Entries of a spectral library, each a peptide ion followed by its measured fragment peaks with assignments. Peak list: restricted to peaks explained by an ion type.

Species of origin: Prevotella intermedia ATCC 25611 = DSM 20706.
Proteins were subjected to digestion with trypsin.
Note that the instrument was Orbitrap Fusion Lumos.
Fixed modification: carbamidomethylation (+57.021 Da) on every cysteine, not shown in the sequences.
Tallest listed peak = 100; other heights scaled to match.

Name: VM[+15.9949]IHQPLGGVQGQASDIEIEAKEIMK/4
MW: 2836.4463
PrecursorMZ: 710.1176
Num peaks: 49
110.0709 27 imm. H
129.1019 100 y1-H2O
130.0859 20 y1-NH3
147.1125 43 y1
171.1126 13 internal-LG
186.0871 40 internal-QG
200.1028 11 internal-QA
215.1389 13 internal-IE-CO
228.1343 14 internal-VQ
243.1338 14 internal-IE
247.1101 13 b2
257.1248 14 internal-GQA
278.1534 28 y2
313.1601 24 b5^2
379.2090 10 internal-IHQ
391.2372 12 y3
475.2502 21 b9^2
497.2551 18 b4
520.2803 17 y4
561.3144 14 b5-CH4SO
602.3384 13 y10^2
625.3134 87 b5
648.3758 16 y5
672.3466 12 b13-H2O^2
703.3668 46 y12^2
719.4131 33 y6
738.8862 26 y13^2
739.3864 33 y13^2 13C
794.4034 19 y14-NH3^2
822.9145 10 y15-NH3^2
831.4265 57 y15^2
835.4516 21 b7
848.4572 40 y7
885.4948 14 b9-CH4SO
886.4498 19 y16-H2O^2
886.9436 53 y16-NH3^2
892.4747 17 b8
895.4536 20 y16^2
949.4932 88 b9
961.5392 36 y8
984.5623 12 b10-CH4SO
1002.0093 17 y19^2
1020.5710 10 a10
1048.5623 45 b10
1090.5830 48 y9
1203.6678 18 y10
1318.6943 20 y11
1405.7235 29 y12
1476.7643 21 y13
Certainty: high

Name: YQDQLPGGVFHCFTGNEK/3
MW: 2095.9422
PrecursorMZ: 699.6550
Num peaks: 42
110.0708 22 imm. H
120.0803 23 imm. F
129.1018 48 y1-H2O
130.0858 16 y1-NH3
136.0752 100 imm. Y
147.1124 27 y1
183.1488 6 internal-LP-CO
211.1439 9 internal-LP
212.1026 8 internal-PGG
216.0972 5 internal-QD-CO
242.1498 5 internal-QL
244.0924 47 internal-QD
258.1444 7 y2-H2O
275.1024 11 b2-NH3
292.1288 27 b2
311.1712 12 internal-PGGV
325.1865 4 internal-LPGG
357.1764 7 internal-DQL
372.1505 5 internal-QDQ
407.1555 8 b3
447.2195 7 y4
454.2290 4 internal-DQLP
535.2136 4 b4
548.2656 6 y5
595.2970 6 internal-PGGVFH
648.2962 8 b5
676.8038 6 y12^2
695.3329 8 y6
716.3263 5 y13-H2O^2
716.8210 11 y13-NH3^2
725.3317 93 y13^2
781.8738 8 y14^2
837.3876 4 y15-NH3^2
855.3663 18 y7
902.3995 4 b16-H2O^2
903.4141 4 y16^2
958.9285 4 y17-NH3^2
992.4247 17 y8
1139.4933 17 y9
1352.6033 8 y12
1432.6353 6 y13-NH3
1449.6541 25 y13
Certainty: high

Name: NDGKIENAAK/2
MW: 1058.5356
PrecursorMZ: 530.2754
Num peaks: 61
84.0810 26 imm. K-NH3
86.0967 3 imm. L/I
87.0556 10 a1
88.0396 6 imm. D
101.1078 2 imm. K
129.1030 72 y1-H2O
130.0869 23 y1-NH3
147.1137 46 y1
158.0934 2 internal-NA-CO
186.0884 2 internal-NA
186.1249 25 internal-GK
200.1407 5 y2-H2O
202.0836 17 a2
212.0683 2 b2-H2O
213.0520 7 b2-NH3
218.1515 23 y2
230.0789 37 b2
269.0899 2 b3-H2O
270.0740 4 b3-NH3
287.1010 11 b3
289.1893 10 y3
297.1216 2 internal-ENA-H2O
301.1531 4 internal-DGK
315.1325 3 internal-ENA
357.1798 4 internal-IEN
377.6763 3 b7-NH3^2
386.1687 2 internal-ENAA
387.2325 5 y7^2
397.1865 3 b4-H2O
398.1704 10 b4-NH3
403.2333 19 y4
407.2313 2 y8-NH3^2
413.1946 2 b8-NH3^2
415.1970 6 b4
415.7436 50 y8^2
421.7072 4 b8^2
428.2173 5 internal-IENA
464.2521 2 y9-H2O^2
464.7472 3 y9-NH3^2
473.2578 38 y9^2
510.2713 5 b5-H2O
511.2574 3 b5-NH3
514.2662 6 y5-H2O
521.2742 10 p-H2O^2
521.7673 44 p-NH3^2
528.2824 10 b5
532.2772 47 y5
627.3513 3 y6-H2O
628.3389 3 y6-NH3
645.3622 100 y6
657.3265 6 b6
754.3454 3 b7-NH3
771.3702 7 b7
773.4578 11 y7
813.4594 2 y8-NH3
825.3853 4 b8-NH3
830.4799 39 y8
842.4075 9 b8
896.4190 4 b9-NH3
913.4452 6 b9
945.5074 7 y9
Certainty: high

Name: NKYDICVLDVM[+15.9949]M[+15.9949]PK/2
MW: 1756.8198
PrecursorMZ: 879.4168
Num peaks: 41
129.1019 100 y1-H2O
136.0752 12 imm. Y
147.1125 16 y1
225.1346 17 b2-H2O
226.1185 76 b2-NH3
226.1546 13 y2-H2O
243.1449 54 b2
244.1654 49 y2
327.2027 16 y3-CH4SO
373.1912 11 y3-H2O
378.2169 6 a3
388.1974 19 b3-H2O
389.1822 15 b3-NH3
391.2008 24 y3
406.2086 54 b3
474.2373 33 y8-NH3^2
488.2176 19 internal-DICV
503.2238 11 b4-H2O
504.2082 11 b4-NH3
521.2354 43 b4
538.2337 14 y4
573.3065 23 y5-CH4SO
634.3181 21 b5
637.3043 18 y5
688.3353 22 y6-CH4SO
752.3329 16 y6
801.4187 33 y7-CH4SO
847.4145 16 p-CH4SO^2
865.4150 19 y7
893.4192 10 b7
900.4886 15 y8-CH4SO
964.4783 7 y8
1060.5166 41 y9-CH4SO
1121.5339 11 b9
1124.5165 22 y9
1173.6040 19 y10-CH4SO
1237.5992 12 y10
1288.6276 20 y11-CH4SO
1352.6287 9 y11
1451.6906 24 y12-CH4SO
1515.6875 9 y12
Certainty: high

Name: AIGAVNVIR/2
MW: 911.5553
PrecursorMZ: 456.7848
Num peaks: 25
86.0962 36 imm. L/I
112.0867 1 imm. R-NH3
143.1178 1 internal-IG-CO
157.1334 74 a2
158.0923 2 y1-NH3
171.1127 2 internal-IG
175.1188 11 y1
185.1284 13 b2
214.1186 3 internal-VN
228.1343 2 internal-GAV
242.1499 10 b3
271.1765 3 y2-NH3
285.1921 2 a4
288.2030 3 y2
313.1870 2 b4
327.2018 1 internal-NVI
342.1773 3 internal-GAVN
370.2448 1 y3-NH3
387.2712 2 y3
484.2880 2 y4-NH3
501.3144 11 y4
600.3826 13 y5
671.4200 6 y6
711.4136 2 y7-NH3
728.4406 100 y7
Certainty: high

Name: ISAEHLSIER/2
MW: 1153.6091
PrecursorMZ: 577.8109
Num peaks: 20
86.0960 22 imm. L/I
110.0709 19 imm. H
159.0762 21 internal-SA
173.1280 21 a2
175.1186 23 y1
183.1118 18 b2-H2O
201.1232 14 b2
338.1468 16 internal-AEH
377.7137 50 y6^2
433.2298 19 y7-H2O^2
477.7544 28 y8^2
504.2777 81 y4
520.2538 12 b5-H2O
521.2700 100 y9^2
538.2630 19 b5
617.3611 74 y5
754.4186 58 y6
883.4641 23 y7
954.5009 44 y8
1041.5291 31 y9
Certainty: high